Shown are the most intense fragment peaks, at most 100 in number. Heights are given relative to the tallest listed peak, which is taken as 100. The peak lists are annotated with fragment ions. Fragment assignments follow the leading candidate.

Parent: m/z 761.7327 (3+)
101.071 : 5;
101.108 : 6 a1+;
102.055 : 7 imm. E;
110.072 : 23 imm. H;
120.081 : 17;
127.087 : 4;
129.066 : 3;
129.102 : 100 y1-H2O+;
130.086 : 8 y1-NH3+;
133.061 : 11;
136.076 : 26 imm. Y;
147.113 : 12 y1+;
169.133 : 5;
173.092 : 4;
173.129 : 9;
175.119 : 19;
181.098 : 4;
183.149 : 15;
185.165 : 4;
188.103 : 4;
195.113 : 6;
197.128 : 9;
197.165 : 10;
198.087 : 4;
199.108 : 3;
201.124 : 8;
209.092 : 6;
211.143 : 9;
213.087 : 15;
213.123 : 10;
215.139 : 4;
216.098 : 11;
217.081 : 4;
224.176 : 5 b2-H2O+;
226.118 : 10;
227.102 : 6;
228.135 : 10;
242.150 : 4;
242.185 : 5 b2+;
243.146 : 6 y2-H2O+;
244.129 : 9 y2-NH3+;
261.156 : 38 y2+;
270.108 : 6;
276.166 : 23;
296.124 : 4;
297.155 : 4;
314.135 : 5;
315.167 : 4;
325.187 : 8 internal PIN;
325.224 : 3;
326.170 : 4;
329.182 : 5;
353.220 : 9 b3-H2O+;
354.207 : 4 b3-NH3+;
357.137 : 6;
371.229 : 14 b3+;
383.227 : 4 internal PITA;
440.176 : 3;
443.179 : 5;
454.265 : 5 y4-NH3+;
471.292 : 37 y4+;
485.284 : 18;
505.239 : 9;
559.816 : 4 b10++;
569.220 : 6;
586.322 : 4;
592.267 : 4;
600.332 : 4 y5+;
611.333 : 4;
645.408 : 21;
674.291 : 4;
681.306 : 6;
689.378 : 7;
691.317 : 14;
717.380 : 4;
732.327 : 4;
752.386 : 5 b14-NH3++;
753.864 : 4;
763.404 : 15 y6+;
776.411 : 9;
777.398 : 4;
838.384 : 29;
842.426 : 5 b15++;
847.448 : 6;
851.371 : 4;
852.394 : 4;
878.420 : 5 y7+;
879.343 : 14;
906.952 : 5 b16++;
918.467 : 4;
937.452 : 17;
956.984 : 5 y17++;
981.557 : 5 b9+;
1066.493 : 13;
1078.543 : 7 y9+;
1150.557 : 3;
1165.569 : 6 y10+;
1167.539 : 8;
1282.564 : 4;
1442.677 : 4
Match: KIEPITALDHSSIDYEPINK
Probability correct: 0.99
Other candidates: none
Modifications: none
Formula: C102H163N25O34
Calculated mass: 2282.1794 Da
Error: -1.4 ppm
Order taken from the database: K1-I2, P4-D9, S12-I13, P17-I18

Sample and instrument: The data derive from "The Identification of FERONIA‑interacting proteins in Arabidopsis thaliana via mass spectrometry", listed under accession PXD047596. The sample analysed here came from Arabidopsis thaliana. Digestion enzyme: trypsin. Fragment spectra were generated by HCD and measured on Q Exactive HF-X.